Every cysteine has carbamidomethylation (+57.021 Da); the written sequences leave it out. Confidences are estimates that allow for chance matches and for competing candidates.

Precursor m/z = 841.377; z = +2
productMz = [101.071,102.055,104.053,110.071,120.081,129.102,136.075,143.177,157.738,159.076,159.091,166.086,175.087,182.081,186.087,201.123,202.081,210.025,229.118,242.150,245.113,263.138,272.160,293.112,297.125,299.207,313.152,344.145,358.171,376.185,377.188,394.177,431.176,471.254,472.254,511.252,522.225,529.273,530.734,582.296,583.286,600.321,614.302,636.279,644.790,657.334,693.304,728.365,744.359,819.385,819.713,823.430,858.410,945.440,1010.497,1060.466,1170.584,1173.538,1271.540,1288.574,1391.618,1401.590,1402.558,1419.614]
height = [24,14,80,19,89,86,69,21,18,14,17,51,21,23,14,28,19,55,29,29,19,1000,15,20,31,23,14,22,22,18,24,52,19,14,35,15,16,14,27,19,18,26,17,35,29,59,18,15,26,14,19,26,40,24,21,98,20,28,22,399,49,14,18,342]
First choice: SRDLGQSNSDLDMPF (0.99)
Formula: C69H108N20O27S
Theoretical neutral mass: 1680.7413 Da
Matched intensity: 76%
Bonds covered: 11 of 14
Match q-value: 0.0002
From protein: Liprin-beta-1 (PPFIBP1, Q86W92)
Location: 630-644
Taxon: Homo sapiens
Order not shown by the fragments: S1-L4
Fragment annotation: y(1) +F (166.09), y(2) +P (263.14), y(3) +M (394.18), b(4) (472.25), b(5) +G (529.27), b(6) +Q (657.33), b(7) +S (744.36), b(8) +N (858.41), b(9) +S (945.44), b(10) +D (1060.47), b(10)^2 (530.73), b(11) +L (1173.54), b(12) +D (1288.57), b(12)^2 (644.79), b(13) +M (1419.61), b(10)-NH3^2 (522.23), b(12)-NH3 (1271.54), b(12)-NH3^2 (636.28), b(13)-H2O (1401.59), a(13) (1391.62), int(GQ) (186.09), int(DL-CO) (201.12), int(SN) (202.08), int(DL) (229.12), int(DLD) (344.15), int(SDLD) (431.18), imm Q (101.07), imm M (104.05), imm F (120.08)

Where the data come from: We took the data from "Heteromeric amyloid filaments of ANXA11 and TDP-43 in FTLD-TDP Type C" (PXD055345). The analysed material came from Homo sapiens. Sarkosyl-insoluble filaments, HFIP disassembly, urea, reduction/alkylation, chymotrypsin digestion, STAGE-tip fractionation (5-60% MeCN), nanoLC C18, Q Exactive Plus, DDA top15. Experimental condition: material: prefrontal cortex, sarkosyl-insoluble filament extract; clinical group: FTLD-TDP type C; extract: sarkosyl-insoluble, chymotrypsin digest; fraction: 2. Protease used: chymotrypsin. Setup: Q Exactive Plus, HCD.